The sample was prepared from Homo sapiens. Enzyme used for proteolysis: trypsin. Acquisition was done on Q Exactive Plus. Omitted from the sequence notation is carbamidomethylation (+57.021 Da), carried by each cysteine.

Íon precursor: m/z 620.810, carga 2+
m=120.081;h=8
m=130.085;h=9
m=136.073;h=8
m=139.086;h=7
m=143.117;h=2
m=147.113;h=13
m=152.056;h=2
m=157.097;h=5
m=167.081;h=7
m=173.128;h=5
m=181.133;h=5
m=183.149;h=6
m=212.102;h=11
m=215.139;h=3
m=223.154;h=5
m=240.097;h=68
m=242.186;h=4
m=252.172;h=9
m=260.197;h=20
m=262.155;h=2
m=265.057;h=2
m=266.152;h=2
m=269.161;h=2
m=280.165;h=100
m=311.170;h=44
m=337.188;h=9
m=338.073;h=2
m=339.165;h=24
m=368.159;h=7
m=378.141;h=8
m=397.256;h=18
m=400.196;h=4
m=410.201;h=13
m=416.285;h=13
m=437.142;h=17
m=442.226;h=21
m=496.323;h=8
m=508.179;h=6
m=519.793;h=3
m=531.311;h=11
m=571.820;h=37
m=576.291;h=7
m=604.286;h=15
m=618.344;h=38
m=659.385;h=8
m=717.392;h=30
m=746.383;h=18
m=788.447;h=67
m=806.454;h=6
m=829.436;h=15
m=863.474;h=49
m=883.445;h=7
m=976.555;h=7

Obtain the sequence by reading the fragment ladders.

The uncharged mass of the precursor at m/z 620.810 (2+) is 1239.605 Da.

From the C-terminus, the y series, with water plus one proton (19.018) as its origin:
y1 147.113: +128.095 = K
y2 260.197: +113.084 = L/I
y3 397.256: +137.059 = H
y4 496.323: +99.067 = V
y5 659.385: +163.062 = Y
y6 806.454: +147.069 = F
y7 863.474: +57.020 = G
y8 976.555: +113.081 = L/I
Gap between the last y ion and the whole peptide (MH+): 264.06 = a stretch that the mass alone does not identify

b ions in order from the N-terminus, measured from a proton (1.007):
b ion 265.057: +264.050 = a stretch that the mass alone does not identify
b ion 378.141: +113.084 = L/I

The steps fix {264.050}LGFYVHLK, where a mass stands for residues that they leave open. Each L may be isoleucine.

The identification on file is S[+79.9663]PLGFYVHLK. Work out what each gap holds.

264.050: S[+79.9663]P, 264.051 by calculation
The whole peptide comes to 1239.605 Da, against 1239.605 measured.

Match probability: 99%
Peak identities:
147.113	y1
260.197	y2
397.256	y3
496.323	y4
659.385	y5
806.454	y6
863.474	y7
976.555	y8
265.057	b2
378.141	b3
130.085	y1-NH3
242.186	y2-H2O
167.081	b2-H3PO4
280.165	b3-H3PO4
337.188	b4-H3PO4
746.383	b7-H3PO4
883.445	b8-H3PO4
442.226	b8-H3PO4^2+
571.820	parent-H3PO4^2+
368.159	int. GFY
400.196	int. YVH
120.081	immonium F
136.073	immonium Y